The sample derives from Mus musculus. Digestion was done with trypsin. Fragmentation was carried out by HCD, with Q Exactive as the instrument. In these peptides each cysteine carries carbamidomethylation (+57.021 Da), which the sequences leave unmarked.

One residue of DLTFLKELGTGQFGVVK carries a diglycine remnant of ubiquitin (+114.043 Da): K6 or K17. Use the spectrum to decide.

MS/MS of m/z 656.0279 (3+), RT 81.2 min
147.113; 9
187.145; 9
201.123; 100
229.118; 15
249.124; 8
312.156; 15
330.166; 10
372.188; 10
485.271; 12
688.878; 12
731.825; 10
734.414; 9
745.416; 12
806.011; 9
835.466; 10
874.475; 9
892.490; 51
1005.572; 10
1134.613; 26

Localized to K6: DLTFLK[GG]ELGTGQFGVVK. Looking at y8 at 835.466, y9 at 892.490 and y11 at 1134.613, the match is with K6, not with K17.

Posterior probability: 99%
Peak assignments: 147.113 y1 +K | 734.414 y7 | 835.466 y8 +T | 892.490 y9 +G | 1005.572 y10 +L | 1134.613 y11 +E | 688.878 y12^2 +K[GG] | 745.416 y13^2 +L | 229.118 b2 +DL | 330.166 b3 +T | 874.475 y9-18 | 312.156 b3-18 | 201.123 a2 | 249.124 TF internal | 372.188 K[GG]E internal | 485.271 LK[GG]E internal